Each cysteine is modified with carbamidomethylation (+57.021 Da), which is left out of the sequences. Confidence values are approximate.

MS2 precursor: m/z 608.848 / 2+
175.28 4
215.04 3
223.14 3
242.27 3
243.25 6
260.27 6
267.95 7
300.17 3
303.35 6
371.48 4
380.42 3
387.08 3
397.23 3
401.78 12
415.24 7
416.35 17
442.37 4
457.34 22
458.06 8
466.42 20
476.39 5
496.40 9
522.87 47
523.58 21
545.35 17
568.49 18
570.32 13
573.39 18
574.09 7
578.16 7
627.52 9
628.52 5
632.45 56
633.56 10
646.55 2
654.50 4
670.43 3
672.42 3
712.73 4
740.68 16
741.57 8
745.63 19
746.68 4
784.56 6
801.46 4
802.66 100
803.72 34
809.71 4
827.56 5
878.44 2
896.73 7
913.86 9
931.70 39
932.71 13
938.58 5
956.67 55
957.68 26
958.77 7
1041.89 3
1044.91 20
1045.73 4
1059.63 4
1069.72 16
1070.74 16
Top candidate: ATLQ[Deamidated]GLSELKR [99%]
Modified residues: deamidation on Q4
Explained intensity: 59%
Cleavages seen: 10 of 10
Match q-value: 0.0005
Source protein: Small ribosomal subunit protein uS5 (rpsE, P21467)
Protein's organism: Bacillus subtilis
Observed mass: 1215.681 Da
Labelled peaks: y1 (175.28), y2 (303.35), b4-H2O (397.23), y7++ (401.78), b4 (415.24), y3 (416.35), y8++ (466.42), y9++ (522.87), y4 (545.35), b6-NH3 (568.49), y10++ (573.39), y5 (632.45), y5 M+1 (633.56), b7-H2O (654.50), b7 (672.42), y6 (745.63), y6 M+1 (746.68), b8 (801.46), y7 (802.66), y7 M+1 (803.72), b9-H2O (896.73), y8 (931.70), y8 M+1 (932.71), y9 (1044.91), y9 M+1 (1045.73)

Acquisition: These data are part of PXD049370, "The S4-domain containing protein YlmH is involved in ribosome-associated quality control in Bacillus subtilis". Sample from Bacillus subtilis subsp. subtilis str. 168. The sample: strain: 168; material: cells; medium: LB; extract: anti-FLAG affinity pull-down, in-gel tryptic digest. Digestion enzyme: trypsin. The mass spectrometer used for acquisition was Q Exactive Plus. Low-resolution MS/MS; allow 0.5 m/z on fragment masses.